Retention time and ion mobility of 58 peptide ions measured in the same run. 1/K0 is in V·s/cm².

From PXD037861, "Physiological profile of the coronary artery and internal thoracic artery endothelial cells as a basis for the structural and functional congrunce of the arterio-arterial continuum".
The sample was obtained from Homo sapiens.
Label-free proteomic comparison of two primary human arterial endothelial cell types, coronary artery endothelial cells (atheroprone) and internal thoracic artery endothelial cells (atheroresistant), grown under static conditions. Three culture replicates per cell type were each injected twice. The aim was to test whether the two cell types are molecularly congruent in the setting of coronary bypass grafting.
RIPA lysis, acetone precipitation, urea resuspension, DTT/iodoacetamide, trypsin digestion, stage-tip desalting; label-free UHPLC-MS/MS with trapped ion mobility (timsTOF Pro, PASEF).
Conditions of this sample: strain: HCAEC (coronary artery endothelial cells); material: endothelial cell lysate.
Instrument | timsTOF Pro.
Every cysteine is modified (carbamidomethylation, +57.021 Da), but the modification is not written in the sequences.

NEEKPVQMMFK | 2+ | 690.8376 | 17.7 min | 1.013
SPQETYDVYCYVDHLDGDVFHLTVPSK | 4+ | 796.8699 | 39.1 min | 0.994
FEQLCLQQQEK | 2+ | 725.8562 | 17.9 min | 1.008
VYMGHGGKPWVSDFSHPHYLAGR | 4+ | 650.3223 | 20.8 min | 0.951
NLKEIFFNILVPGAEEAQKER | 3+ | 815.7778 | 38.5 min | 1.092
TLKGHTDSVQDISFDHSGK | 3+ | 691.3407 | 12.9 min | 0.973
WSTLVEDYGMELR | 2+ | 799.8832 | 32.3 min | 1.058
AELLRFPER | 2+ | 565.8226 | 20.1 min | 0.918
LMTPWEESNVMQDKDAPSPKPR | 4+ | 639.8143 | 22.8 min | 0.927
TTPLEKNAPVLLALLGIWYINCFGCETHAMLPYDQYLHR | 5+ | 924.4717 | 47.2 min | 1.111
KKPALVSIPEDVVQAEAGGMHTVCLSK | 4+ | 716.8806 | 29.4 min | 1.011
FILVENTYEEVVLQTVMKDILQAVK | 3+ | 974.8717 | 47.4 min | 1.192
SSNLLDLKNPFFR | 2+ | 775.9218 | 33.2 min | 1.071
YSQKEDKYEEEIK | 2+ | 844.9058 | 9.8 min | 1.074
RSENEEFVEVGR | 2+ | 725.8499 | 13.6 min | 0.998
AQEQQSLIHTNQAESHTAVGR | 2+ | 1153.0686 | 11.5 min | 1.267
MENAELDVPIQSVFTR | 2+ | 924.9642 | 34.0 min | 1.139
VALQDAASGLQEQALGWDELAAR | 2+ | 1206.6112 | 36.9 min | 1.264
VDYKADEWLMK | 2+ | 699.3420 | 22.9 min | 1.029
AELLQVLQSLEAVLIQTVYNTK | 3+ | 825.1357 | 48.0 min | 1.089
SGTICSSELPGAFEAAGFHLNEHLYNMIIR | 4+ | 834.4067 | 40.3 min | 1.082
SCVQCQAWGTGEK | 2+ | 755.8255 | 12.8 min | 1.005
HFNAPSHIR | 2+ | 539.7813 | 8.6 min | 0.904
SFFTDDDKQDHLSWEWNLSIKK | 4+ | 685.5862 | 31.5 min | 0.925
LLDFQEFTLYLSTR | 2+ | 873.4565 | 44.7 min | 1.125
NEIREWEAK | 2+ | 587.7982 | 11.7 min | 0.942
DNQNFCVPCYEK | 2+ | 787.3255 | 19.5 min | 1.029
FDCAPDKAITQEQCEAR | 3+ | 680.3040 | 14.8 min | 0.893
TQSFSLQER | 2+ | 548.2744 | 14.4 min | 0.871
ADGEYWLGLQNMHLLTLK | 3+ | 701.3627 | 38.9 min | 0.945
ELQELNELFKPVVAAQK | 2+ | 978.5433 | 32.9 min | 1.196
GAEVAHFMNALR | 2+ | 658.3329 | 23.1 min | 0.993
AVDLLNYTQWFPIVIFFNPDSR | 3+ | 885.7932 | 47.4 min | 1.123
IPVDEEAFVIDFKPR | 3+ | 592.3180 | 32.3 min | 0.900
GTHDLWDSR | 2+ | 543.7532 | 13.4 min | 0.889
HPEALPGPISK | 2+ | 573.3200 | 12.9 min | 0.903
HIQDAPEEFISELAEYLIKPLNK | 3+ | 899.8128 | 47.0 min | 1.160
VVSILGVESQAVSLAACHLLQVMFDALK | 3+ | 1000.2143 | 47.7 min | 1.146
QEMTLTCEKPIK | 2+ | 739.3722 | 13.8 min | 1.021
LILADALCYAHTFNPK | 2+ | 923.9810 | 34.6 min | 1.249
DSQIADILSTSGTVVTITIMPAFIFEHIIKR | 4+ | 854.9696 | 47.3 min | 1.027
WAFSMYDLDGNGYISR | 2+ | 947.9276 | 36.4 min | 1.149
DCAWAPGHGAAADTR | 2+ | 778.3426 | 12.1 min | 1.024
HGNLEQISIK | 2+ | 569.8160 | 13.7 min | 0.935
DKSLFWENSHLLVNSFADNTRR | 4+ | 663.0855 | 31.4 min | 0.936
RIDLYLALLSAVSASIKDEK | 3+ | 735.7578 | 46.4 min | 1.055
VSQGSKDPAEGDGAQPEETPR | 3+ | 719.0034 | 8.8 min | 0.893
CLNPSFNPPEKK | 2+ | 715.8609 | 13.9 min | 1.014
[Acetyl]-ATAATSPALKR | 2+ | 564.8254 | 11.6 min | 0.954
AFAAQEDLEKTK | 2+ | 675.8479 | 13.0 min | 1.011
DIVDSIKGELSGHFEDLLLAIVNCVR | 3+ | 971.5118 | 47.4 min | 1.053
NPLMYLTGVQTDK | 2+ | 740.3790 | 28.9 min | 1.029
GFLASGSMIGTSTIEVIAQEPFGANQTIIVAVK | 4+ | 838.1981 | 46.7 min | 1.052
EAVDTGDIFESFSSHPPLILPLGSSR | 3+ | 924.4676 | 42.0 min | 1.002
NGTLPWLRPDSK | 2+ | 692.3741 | 22.3 min | 0.986
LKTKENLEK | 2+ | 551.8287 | 6.3 min | 0.887
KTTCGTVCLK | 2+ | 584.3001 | 8.2 min | 0.936
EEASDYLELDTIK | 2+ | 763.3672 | 26.8 min | 1.037